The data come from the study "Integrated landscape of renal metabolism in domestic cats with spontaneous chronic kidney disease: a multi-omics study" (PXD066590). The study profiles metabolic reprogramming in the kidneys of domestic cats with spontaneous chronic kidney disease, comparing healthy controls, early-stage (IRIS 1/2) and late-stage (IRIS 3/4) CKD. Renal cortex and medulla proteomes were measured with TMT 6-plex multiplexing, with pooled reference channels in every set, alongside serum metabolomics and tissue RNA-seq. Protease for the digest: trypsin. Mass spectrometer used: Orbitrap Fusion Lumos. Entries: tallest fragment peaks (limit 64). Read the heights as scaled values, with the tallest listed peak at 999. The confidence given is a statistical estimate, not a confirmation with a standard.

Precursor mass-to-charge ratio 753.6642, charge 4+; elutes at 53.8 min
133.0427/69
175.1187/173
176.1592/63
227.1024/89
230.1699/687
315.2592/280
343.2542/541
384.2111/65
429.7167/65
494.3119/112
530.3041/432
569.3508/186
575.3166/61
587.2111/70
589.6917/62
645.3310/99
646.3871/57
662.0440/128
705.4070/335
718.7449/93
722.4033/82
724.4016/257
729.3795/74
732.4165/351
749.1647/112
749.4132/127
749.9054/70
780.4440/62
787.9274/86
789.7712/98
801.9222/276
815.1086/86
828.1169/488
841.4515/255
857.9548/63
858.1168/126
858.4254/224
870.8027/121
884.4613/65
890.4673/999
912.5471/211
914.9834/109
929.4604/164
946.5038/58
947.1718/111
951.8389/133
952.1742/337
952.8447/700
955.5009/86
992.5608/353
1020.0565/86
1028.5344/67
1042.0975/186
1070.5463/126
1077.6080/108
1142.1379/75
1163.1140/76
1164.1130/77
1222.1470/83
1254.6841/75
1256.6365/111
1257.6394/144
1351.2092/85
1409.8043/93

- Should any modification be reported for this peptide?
  Yes, the peptide has a TMT 6/10/11-plex tag on the N-terminus, carbamidomethylation on C4, carbamidomethylation on C8, a TMT 6/10/11-plex tag on K10 and a TMT 6/10/11-plex tag on K12.

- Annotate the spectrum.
  175.1187 y1, 530.3041 y4, 645.3310 y5, 841.4515 y7, 955.5009 y8, 1409.8043 y10, 705.4070 y10++, 589.6917 y11+++, 912.5471 y12++, 992.5608 y13++, 662.0440 y13+++, 1042.0975 y14++, 1077.6080 y15++, 718.7449 y15+++, 1142.1379 y16++, 1222.1470 y17++, 815.1086 y17+++, 858.1168 y18+++, 890.4673 y19+++, 343.2542 b1, 569.3508 b3, 729.3795 b4, 858.4254 b5, 929.4604 b6, 1028.5344 b7, 801.9222 b10++, 724.4016 b13+++, 789.7712 b15+++, 828.1169 b16+++, 870.8027 b17+++, 946.5038 b19+++, 315.2592 a1, 749.1647 parent-H2O++++, 749.4132 parent-NH3++++, 227.1024 PE internal, 575.3166 C(+57.02)GK(+229.16) internal, 587.2111 PEC(+57.02)EA internal, 133.0427 C(cam) immonium, 230.1699 whole tag

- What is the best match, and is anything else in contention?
  (+229.16)-LPEC(+57.02)EAVC(+57.02)GK(+229.16)PK(+229.16)NPVDQVQR (prob. 99%)

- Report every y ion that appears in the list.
  y1, y4, y5, y7, y8, y10, y11, y12, y13, y14, y15, y16, y17, y18 and y19.

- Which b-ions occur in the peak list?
  b1, b3, b4, b5, b6, b7, b10, b13, b15, b16, b17 and b19.

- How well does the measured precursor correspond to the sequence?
  Calc. m/z 753.6648, error -0.8 ppm.